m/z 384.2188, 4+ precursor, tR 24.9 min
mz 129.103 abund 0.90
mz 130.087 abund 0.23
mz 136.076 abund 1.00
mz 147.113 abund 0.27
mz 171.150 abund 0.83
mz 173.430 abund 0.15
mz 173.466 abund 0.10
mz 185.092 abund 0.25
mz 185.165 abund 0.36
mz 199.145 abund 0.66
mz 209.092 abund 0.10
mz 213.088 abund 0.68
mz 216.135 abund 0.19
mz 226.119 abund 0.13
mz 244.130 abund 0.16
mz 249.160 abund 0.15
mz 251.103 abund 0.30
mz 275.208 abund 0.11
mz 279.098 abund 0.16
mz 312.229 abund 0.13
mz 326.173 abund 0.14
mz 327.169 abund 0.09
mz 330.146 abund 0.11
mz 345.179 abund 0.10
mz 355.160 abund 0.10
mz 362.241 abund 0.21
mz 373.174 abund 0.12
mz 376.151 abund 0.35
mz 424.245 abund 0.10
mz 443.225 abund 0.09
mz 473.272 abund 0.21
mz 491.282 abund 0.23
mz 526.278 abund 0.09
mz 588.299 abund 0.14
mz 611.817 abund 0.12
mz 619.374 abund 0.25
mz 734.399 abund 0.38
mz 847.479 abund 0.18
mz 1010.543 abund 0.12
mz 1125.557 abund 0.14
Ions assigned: 147.11 [y1], 275.21 [y2], 362.24 [y3], 491.28 [y4], 619.37 [y5], 734.40 [y6], 847.48 [y7], 424.25 [y7(2+)], 1010.54 [y8], 1125.56 [y9], 611.82 [y10(2+)], 199.15 [b2], 312.23 [b3], 129.10 [y1-H2O], 130.09 [y1-NH3], 473.27 [y4-H2O], 171.15 [a2], 185.09 [PD-CO internal], 213.09 [PD internal], 216.14 [SK internal], 244.13 [DK internal], 251.10 [DY-CO internal], 279.10 [DY internal], 326.17 [LPD internal], 376.15 [PDY internal], 136.08 [immonium Y]
Assignment: VVLPDYLDKESKK (99%)
Modifications: none
Molecular formula: C70H116N16O22
Calculated mass: 1532.8450 Da
Error: +0.7 ppm
Matched intensity: 82%
Backbone bonds with an ion: 11 of 12
Species: Fusobacterium nucleatum

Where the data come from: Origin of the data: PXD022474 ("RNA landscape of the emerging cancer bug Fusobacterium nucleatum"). Organism(s): Fusobacterium nucleatum subsp. nucleatum ATCC 23726. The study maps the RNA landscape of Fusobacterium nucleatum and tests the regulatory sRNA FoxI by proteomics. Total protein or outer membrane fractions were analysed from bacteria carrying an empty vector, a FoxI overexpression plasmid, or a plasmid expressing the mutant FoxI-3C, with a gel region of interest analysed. Conditions of this sample: strain: ATCC 23726. Enzymatic digestion was performed using trypsin. These are HCD spectra acquired on Orbitrap Fusion.